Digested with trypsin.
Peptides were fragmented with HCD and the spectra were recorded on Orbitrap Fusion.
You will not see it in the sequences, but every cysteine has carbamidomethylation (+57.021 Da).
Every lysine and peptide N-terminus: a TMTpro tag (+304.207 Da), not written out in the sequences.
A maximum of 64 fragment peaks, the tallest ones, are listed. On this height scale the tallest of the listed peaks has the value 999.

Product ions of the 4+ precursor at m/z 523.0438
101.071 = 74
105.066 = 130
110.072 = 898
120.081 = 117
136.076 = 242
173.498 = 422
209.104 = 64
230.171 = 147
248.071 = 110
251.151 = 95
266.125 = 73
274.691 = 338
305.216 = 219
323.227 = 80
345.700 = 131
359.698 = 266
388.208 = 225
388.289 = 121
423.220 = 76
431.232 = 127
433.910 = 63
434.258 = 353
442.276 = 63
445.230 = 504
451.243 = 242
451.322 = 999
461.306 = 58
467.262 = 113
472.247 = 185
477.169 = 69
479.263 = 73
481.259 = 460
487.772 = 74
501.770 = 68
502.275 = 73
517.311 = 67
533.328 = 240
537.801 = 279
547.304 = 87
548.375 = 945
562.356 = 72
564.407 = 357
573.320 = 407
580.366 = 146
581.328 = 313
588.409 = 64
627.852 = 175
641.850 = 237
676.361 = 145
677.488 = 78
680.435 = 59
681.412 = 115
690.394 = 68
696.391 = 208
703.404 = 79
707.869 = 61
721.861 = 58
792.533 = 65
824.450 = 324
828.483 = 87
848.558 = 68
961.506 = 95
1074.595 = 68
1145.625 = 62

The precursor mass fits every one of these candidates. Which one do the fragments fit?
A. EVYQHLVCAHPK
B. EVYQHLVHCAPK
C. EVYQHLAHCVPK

C (EVYQHLAHCVPK). Match counts for b and y ions: 11 for A, 11 for B and 15 for C.

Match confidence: 0.99
Annotated peaks: 101.071 imm. Q, 110.072 imm. H, 136.076 imm. Y, 209.104 int. AH, 251.151 int. HL, 266.125 int. QH, 274.691 y2^2+, 305.216 tag ion, 434.258 b1, 451.322 y1, 481.259 b5^2+, 533.328 b2, 537.801 b6^2+, 548.375 y2, 573.320 b7^2+, 641.850 b8^2+, 696.391 b3, 721.861 b9^2+, 824.450 b4, 961.506 b5, 1074.595 b6, 1145.625 b7